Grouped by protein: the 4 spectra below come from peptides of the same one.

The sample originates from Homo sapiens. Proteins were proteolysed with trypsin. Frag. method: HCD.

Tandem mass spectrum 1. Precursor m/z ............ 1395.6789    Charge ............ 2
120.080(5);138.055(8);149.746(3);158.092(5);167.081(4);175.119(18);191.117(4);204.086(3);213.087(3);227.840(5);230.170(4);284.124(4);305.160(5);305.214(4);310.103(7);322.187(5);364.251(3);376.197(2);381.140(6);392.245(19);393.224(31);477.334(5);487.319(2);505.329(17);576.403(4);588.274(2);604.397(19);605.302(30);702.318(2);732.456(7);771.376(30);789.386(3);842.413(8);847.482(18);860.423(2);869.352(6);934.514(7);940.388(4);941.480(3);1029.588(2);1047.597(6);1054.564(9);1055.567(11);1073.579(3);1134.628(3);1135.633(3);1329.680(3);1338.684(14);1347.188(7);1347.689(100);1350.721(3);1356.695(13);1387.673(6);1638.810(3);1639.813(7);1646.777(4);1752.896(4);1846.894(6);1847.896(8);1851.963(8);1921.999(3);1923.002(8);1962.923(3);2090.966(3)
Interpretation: [TMTpro]-SLVQDSLSTNSSDLVAPS[Phospho]PDAFR
P(correct): 99%
Explained peaks:
y1 175.119
y2 322.187
y3 393.224
y5 605.302
y7 869.352
y8 940.388
b1 392.245
b2 505.329
b3 604.397
b4 732.456
b5 847.482
b6 934.514
b7 1047.597
b8 1134.628
b13 1638.810
b16 1921.999
y1-NH3 158.092
y2-NH3 305.160
y3-NH3 376.197
y5-NH3 588.274
y7-H3PO4 771.376
y8-H3PO4 842.413
y9-H3PO4 941.480
y10-H3PO4 1054.564
b2-H2O 487.319
b7-H2O 1029.588
a1 364.251
a2 477.334
a3 576.403
internal PD 213.087
internal PDA 284.124
immonium F 120.080
cleaved tag 305.214
y10-H3PO4 isotope 1055.567
b8 isotope 1135.633

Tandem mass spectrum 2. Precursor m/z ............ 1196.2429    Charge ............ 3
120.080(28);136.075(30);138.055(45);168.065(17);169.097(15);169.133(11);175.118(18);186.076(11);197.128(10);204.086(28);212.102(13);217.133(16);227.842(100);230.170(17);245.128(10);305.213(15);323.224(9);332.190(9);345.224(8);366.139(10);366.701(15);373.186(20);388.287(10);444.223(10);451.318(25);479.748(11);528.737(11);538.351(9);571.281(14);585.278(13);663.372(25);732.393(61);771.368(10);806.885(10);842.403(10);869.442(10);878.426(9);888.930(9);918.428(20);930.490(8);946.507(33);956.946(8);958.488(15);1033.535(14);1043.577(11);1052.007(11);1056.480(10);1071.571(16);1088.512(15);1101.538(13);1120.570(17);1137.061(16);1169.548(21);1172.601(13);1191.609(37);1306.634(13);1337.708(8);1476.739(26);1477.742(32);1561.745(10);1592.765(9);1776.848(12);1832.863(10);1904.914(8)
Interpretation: [TMTpro]-RSDS[Phospho]PEIPFQAAAGPSDGLDASSPGNSFVGLR
P(correct): 99%
Explained peaks:
y1 175.118
y3 345.224
y9 946.507
y10 1033.535
y11 1120.570
y12 1191.609
y13 1306.634
y15 1476.739
y19 1832.863
b3 663.372
b3++ 332.190
b6++ 528.737
b7 1169.548
b7++ 585.278
b10++ 771.368
b11++ 806.885
b12++ 842.403
b4-H3PO4 732.393
b4-H3PO4++ 366.701
b6-H3PO4 958.488
b6-H3PO4++ 479.748
b7-H3PO4 1071.571
internal PFQ 373.186
internal PFQA 444.223
immonium F 120.080
cleaved tag 305.213
y15 isotope 1477.742

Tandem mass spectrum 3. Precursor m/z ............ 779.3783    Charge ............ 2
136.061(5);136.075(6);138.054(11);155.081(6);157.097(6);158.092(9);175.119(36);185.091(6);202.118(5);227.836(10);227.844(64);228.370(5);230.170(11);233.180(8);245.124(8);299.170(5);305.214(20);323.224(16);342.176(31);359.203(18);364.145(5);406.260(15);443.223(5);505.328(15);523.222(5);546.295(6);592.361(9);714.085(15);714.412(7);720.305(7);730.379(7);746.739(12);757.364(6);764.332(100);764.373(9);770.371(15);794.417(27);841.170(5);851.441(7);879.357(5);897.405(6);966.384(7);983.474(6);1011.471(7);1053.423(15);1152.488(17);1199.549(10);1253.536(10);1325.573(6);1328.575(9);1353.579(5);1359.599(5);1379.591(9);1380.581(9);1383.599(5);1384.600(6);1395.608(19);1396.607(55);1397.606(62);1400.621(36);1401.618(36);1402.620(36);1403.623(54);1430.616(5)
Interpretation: [TMTpro]-TVSSDGC[Carbamidomethyl]STPSR
P(correct): 99%
Explained peaks:
y1 175.119
y3 359.203
y7 764.332
y8 879.357
y9 966.384
y10 1053.423
y11 1152.488
b1 406.260
b2 505.328
b3 592.361
b5 794.417
b6 851.441
b7 1011.471
b9 1199.549
y1-NH3 158.092
y2-NH3 245.124
y3-NH3 342.176
y4-NH3 443.223
a7 983.474
p-H2O++ 770.371
cleaved tag 305.214

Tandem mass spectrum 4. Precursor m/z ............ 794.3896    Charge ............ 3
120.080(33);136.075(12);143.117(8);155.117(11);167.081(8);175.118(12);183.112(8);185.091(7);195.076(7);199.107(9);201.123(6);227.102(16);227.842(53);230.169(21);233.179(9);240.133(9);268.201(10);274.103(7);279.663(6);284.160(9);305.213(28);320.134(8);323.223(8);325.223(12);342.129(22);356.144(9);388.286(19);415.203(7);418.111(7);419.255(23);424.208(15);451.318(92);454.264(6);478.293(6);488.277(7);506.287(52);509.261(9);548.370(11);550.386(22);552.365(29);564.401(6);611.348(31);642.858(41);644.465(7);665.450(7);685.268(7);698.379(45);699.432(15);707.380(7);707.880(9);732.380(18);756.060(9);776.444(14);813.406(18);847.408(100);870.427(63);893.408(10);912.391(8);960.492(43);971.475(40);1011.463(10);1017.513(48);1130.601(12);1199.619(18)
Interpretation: [TMTpro]-NSPEDLGLS[Phospho]LTGDSC[Carbamidomethyl]K[TMTpro]
P(correct): 99%
Explained peaks:
y1 451.318
y2 611.348
y3 698.379
y4 813.406
y5 870.427
y6 971.475
b1 419.255
b2 506.287
b4 732.380
b5 847.408
b6 960.492
b7 1017.513
b8 1130.601
b2-H2O 488.277
b9-H3PO4 1199.619
a2 478.293
internal SP-H2O 167.081
internal SP 185.091
internal PE-CO 199.107
internal PE 227.102
internal TGD 274.103
internal PED 342.129
cleaved tag 305.213

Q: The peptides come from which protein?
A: TP53-binding protein 1 (TP53BP1, Q12888).